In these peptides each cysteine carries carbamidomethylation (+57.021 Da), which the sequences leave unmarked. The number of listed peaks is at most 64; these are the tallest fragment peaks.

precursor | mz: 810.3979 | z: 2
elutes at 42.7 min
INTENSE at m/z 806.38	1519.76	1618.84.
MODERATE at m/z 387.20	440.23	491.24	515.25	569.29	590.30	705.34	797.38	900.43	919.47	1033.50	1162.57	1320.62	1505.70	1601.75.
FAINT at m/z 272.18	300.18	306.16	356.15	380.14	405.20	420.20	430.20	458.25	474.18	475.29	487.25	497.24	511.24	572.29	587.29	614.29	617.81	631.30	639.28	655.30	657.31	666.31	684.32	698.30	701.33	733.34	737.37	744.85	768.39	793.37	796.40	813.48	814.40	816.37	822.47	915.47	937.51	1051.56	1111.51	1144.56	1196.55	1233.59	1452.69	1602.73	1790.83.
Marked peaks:
306.16: y2 +MR
420.20: y3 +N
491.24: y4 +A
590.30: y5 +V
705.34: y6 +D
806.38: y7 +T
919.47: y8 +I
1033.50: y9 +N
1162.57: y10 +E
1233.59: y11 +A
1320.62: y12 +S
387.20: b3 +LWS
458.25: b4 +A
587.29: b5 +E
701.33: b6 +N
814.40: b7 +I
915.47: b8 +T
1144.56: y10-H2O
744.85: y13-H2O 2+
440.23: b4-H2O
796.40: b7-H2O
797.38: b7-NH3
272.18: a2
Best candidate: LWSAENITDVANMR
Confidence: secure
Mods: none; Intensity explained: 38%; Cleavages seen: 11 of 13

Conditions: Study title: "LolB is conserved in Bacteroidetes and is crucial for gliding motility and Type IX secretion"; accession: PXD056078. The sample material stems from Flavobacterium johnsoniae. Protease used: trypsin. Instrument: timsTOF Pro.